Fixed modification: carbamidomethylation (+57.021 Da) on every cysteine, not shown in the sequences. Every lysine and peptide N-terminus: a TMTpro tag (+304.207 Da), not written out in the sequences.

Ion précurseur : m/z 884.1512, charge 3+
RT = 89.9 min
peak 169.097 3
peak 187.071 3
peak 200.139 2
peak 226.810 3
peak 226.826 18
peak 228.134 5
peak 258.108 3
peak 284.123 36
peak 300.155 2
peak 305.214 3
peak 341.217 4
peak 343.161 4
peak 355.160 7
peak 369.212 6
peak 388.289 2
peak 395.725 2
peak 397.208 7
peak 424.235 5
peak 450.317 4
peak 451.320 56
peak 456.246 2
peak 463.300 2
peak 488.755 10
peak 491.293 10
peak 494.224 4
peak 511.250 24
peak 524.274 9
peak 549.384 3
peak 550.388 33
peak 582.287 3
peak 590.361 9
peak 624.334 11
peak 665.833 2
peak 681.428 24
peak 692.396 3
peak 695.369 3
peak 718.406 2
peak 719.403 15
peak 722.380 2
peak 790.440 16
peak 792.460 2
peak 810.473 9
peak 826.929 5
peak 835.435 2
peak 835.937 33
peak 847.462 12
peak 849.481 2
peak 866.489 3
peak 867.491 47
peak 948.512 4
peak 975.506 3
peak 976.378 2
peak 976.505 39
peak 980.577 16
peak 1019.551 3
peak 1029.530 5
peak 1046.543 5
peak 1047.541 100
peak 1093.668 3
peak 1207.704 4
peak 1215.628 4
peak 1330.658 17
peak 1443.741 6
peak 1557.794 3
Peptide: WVEAGEAPADINLLGEMVK - secure, 99%
Modified residues: only the fixed ones; Calculated mass: 2649.4333 Da; Precursor error: -0.6 ppm; Intensity explained: 81%; Bonds covered: 17 of 18
Peak labels: internal AP 169.097, internal GE 187.071, internal IN-28 200.139, internal IN 228.134, internal EAG 258.108, internal PAD 284.123, internal VEA 300.155, intact tag 305.214, y3^2 341.217, internal DIN 343.161, internal GEAP 355.160, internal PADI 397.208, y1 451.320, internal DINL 456.246, a1 463.300, b1 491.293, internal PADIN 511.250, y2 550.388, b2 590.361, internal PADINL 624.334, y3 681.428, y10^2 718.406, b3 719.403, b4 790.440, y4-18 792.460, y4 810.473, b5 847.462, y5-18 849.481, y5 867.491, a6 948.512, b6 976.505, y6 980.577, a7 1019.551, b7-18 1029.530, b7 1047.541, y7 1093.668, y8 1207.704, b9 1215.628, b10 1330.658, b11 1443.741, b12 1557.794

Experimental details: Peptides were produced with trypsin as the protease. Run on Orbitrap Fusion Lumos.